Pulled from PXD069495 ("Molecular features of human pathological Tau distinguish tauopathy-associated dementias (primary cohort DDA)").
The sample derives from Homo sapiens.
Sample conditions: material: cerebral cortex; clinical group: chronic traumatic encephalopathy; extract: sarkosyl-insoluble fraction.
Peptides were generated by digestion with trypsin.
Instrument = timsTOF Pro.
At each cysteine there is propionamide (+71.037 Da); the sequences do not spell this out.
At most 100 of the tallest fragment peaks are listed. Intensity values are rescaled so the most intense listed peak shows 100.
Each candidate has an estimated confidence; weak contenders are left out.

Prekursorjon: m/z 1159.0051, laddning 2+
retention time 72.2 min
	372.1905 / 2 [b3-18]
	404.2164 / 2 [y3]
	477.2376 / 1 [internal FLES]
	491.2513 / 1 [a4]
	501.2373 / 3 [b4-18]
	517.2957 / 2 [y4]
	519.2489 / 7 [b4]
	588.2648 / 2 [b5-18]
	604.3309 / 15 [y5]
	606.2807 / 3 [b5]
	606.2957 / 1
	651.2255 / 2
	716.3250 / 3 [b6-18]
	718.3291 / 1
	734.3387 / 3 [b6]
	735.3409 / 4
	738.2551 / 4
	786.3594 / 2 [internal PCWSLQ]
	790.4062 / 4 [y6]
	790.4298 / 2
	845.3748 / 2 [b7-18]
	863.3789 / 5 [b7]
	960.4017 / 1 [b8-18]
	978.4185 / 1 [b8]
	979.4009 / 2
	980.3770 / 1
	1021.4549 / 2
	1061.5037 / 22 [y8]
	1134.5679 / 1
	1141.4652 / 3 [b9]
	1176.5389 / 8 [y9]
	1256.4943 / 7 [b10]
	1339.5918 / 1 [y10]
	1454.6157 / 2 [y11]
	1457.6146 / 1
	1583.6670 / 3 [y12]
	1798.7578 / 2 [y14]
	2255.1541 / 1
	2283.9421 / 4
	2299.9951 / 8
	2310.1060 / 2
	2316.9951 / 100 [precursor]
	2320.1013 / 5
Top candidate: EFLESQEDYDPCWSLQEK
ID confidence: 99%
PTMs: only the fixed ones | Calculated monoisotopic mass: 2315.9892 Da | Intensity explained: 84% | Bond coverage: 11 of 17 | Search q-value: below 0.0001 | Neutral mass: 2315.996 Da | Residues whose order the peaks leave open: E1-E4, P11-C12, Q16-K18